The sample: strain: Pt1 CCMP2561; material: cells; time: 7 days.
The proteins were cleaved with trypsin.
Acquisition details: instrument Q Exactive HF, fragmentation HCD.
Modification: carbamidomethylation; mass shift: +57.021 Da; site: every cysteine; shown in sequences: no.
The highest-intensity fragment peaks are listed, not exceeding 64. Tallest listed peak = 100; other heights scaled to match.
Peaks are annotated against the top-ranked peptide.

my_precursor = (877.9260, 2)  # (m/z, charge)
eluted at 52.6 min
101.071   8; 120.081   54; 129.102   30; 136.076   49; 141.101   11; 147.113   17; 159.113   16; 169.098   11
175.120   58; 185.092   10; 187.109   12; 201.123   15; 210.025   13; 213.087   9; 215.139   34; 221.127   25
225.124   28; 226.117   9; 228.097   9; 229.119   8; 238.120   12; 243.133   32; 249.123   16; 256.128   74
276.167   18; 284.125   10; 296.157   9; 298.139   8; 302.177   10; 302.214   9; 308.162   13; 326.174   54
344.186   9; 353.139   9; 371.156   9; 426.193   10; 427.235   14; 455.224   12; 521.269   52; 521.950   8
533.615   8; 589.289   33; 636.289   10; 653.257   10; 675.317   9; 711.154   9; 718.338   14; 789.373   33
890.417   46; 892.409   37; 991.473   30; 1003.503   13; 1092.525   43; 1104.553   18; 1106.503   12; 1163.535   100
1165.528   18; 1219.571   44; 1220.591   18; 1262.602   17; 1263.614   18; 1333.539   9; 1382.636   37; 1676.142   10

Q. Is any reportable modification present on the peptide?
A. No, nothing to report.

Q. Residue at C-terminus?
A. R, that is, arginine.

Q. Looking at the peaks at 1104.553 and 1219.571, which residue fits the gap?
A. The separation is 115.018, consistent with aspartate (D) at residue mass 115.027.

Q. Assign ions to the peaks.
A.
| m/z | ion |
|---|---|
| 256.128 | b3-H2O |
| 175.120 | y1 |
| 136.076 | Imm-Y |
| 890.417 | y8 |
| 1219.571 | y11 |
| 1382.636 | y12 |
| 789.373 | y7 |
| 589.289 | y5 |
| 1104.553 | y10 |
| 276.167 | y2 |
| 159.113 | a2 |
| 718.338 | y6 |
| 1003.503 | y9 |
| 187.109 | b2 |
| 169.098 | b2-H2O |

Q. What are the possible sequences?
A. VSSVYDTLTAESPETR
Reliability: high

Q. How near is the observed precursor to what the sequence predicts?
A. Error +0.2 ppm vs. calculated m/z 877.9258.

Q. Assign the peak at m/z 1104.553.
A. What appears at m/z 1104.553 is y10, namely the last 10 residues (TLTAESPETR), charge 1+.

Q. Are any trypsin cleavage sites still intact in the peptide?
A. There are none.

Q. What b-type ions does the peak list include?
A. b2.